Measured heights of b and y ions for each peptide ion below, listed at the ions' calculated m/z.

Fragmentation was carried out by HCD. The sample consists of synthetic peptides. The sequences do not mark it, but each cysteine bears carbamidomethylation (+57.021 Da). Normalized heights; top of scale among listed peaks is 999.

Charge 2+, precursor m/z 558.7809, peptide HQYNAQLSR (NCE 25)
175.119: 45 [y1] | 262.151: 55 [y2] | 266.125: 639 [b2] | 344.690: 5 [y6++] | 371.667: 5 [b6++] | 375.235: 50 [y3] | 428.209: 5 [b7++] | 429.188: 61 [b3]
490.251: 170 [y8++] | 503.294: 53 [y4] | 543.231: 24 [b4] | 574.331: 63 [y5] | 614.268: 25 [b5] | 688.374: 164 [y6] | 742.327: 34 [b6] | 851.437: 999 [y7]
855.411: 33 [b7] | 942.443: 18 [b8] | 979.496: 507 [y8]

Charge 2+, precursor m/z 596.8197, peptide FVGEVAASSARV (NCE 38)
118.086: 3 [y1] | 247.144: 495 [b2] | 274.187: 30 [y2] | 304.166: 264 [b3] | 345.224: 46 [y3] | 432.257: 86 [y4] | 433.208: 107 [b4] | 519.289: 229 [y5]
532.277: 7 [b5] | 590.326: 378 [y6] | 603.314: 4 [b6] | 661.363: 809 [y7] | 760.431: 413 [y8] | 848.415: 46 [b9] | 889.474: 80 [y9] | 946.495: 999 [y10]
1045.564: 54 [y11]

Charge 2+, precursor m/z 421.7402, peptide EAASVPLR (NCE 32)
175.119: 167 [y1] | 201.087: 76 [b2] | 242.666: 7 [y4++] | 272.124: 8 [b3] | 288.203: 29 [y2] | 385.256: 999 [y3] | 484.324: 187 [y4] | 571.356: 431 [y5]
642.393: 384 [y6] | 713.430: 48 [y7]

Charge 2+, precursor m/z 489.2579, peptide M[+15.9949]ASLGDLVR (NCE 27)
175.119: 87 [y1] | 219.080: 690 [b2] | 274.187: 65 [y2] | 306.112: 152 [b3] | 336.706: 13 [y6++] | 380.222: 10 [y7++] | 387.271: 147 [y3] | 419.196: 22 [b4]
476.217: 7 [b5] | 502.298: 90 [y4] | 559.320: 758 [y5] | 591.244: 15 [b6] | 672.404: 447 [y6] | 759.436: 999 [y7] | 803.397: 3 [b8] | 830.473: 201 [y8]

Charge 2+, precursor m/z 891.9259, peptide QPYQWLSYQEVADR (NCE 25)
175.119: 98 [y1] | 226.119: 19 [b2] | 290.146: 76 [y2] | 361.183: 242 [y3] | 389.182: 201 [b3] | 460.251: 115 [y4] | 517.241: 40 [b4] | 540.770: 4 [y9++]
589.294: 114 [y5] | 633.809: 23 [y10++] | 697.839: 46 [y11++] | 703.320: 32 [b5] | 717.353: 220 [y6] | 779.370: 45 [y12++] | 816.404: 46 [b6] | 827.897: 69 [y13++]
880.416: 289 [y7] | 903.436: 9 [b7] | 967.448: 999 [y8] | 1066.499: 7 [b8] | 1080.532: 638 [y9] | 1266.611: 372 [y10] | 1323.600: 8 [b10] | 1394.670: 74 [y11]
1422.669: 5 [b11] | 1493.706: 3 [b12] | 1557.733: 90 [y12] | 1608.733: 9 [b13] | 1654.786: 3 [y13]